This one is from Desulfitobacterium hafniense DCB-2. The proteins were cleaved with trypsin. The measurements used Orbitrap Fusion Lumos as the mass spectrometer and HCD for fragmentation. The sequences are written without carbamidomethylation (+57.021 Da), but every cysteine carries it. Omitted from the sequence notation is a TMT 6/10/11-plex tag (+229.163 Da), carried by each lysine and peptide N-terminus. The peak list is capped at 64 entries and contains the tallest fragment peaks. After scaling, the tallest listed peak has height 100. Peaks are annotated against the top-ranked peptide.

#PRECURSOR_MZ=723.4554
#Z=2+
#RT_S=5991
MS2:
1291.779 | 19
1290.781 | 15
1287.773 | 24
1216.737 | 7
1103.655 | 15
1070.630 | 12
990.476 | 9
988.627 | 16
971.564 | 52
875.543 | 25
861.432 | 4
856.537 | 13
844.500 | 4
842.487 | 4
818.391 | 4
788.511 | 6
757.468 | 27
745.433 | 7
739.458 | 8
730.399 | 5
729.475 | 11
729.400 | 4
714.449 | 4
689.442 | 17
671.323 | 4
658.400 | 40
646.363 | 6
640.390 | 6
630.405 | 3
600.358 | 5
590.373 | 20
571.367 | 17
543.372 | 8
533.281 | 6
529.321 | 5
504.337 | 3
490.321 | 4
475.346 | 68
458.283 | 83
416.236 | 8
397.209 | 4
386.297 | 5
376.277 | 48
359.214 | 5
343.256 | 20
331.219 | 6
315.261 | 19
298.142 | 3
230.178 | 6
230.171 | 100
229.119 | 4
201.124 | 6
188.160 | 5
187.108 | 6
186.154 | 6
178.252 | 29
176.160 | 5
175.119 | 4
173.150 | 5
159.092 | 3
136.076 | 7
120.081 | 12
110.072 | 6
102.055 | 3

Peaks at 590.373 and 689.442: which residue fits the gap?
Observed 99.069, residue mass 99.068, matched to valine (V).

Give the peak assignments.
ion	m/z
y1 +K	376.277
y2 +V	475.346
y3 +D	590.373
y4 +V	689.442
y5 +V	788.511
y6 +S	875.543
y7 +I	988.627
y8 +D	1103.655
b1 +L	343.256
b2 +D	458.283
b3 +I	571.367
b4 +S	658.400
b5 +V	757.468
b6 +V	856.537
b7 +D	971.564
b8 +V	1070.630
b4-H2O	640.390
b5-H2O	739.458
a1	315.261
a3	543.372
a4	630.405
a5	729.475
prec-H2O²⁺	714.449
internal-SV	187.108
internal-IS	201.124
internal-DI	229.119
tag ion	230.171

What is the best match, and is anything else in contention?
LDISVVDVK, 99%

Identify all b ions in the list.
b1, b2, b3, b4, b5, b6, b7 and b8.

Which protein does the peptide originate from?
YviE (Dhaf_4193, B8FTV8), residues 174 to 182.

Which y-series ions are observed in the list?
y1, y2, y3, y4, y5, y6, y7 and y8.